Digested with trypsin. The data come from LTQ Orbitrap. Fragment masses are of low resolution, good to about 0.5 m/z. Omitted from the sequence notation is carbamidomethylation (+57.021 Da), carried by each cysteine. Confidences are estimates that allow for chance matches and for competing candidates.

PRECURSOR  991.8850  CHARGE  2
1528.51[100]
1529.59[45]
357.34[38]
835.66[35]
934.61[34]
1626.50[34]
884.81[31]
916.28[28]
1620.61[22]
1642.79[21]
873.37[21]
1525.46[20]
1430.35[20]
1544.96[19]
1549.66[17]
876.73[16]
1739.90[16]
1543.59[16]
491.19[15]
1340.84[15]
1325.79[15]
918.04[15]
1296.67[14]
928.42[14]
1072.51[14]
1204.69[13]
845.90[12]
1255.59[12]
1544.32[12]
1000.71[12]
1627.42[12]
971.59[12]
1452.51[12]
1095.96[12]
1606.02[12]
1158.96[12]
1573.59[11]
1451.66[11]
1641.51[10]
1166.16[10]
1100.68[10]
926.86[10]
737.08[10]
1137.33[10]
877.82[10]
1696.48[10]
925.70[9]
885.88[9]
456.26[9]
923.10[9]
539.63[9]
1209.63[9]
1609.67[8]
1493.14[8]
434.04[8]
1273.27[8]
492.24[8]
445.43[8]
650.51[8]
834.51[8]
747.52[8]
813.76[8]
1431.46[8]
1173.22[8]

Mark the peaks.
y3 +LPK (357.34); y4 +V (456.26); y11 (1325.79); y13 +GS(ph) (1549.66); y14 +A (1620.61); y15^2 +F (884.81); b4 (434.04); b5 +G (491.19); b14 (1626.50); b14^2 (813.76); y13-H3PO4 (1451.66); y15-H3PO4^2 (835.66); b14-H3PO4 (1528.51); b14-NH3 (1609.67); b15-H3PO4 (1641.51); y13-H3PO4 M+1 (1452.51); b14-H3PO4 M+1 (1529.59); b14 M+1 (1627.42)

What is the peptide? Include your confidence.
  SQFAGS(ph)S(ph)DEEEEAVLPK, probability 0.98

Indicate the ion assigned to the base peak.
m/z 1528.51, ion b14-H3PO4, the first 14 residues (SQFAGSSDEEEEAV), charge 1+ after loss of phosphoric acid.

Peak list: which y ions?
y3, y4, y11, y13, y14 and y15.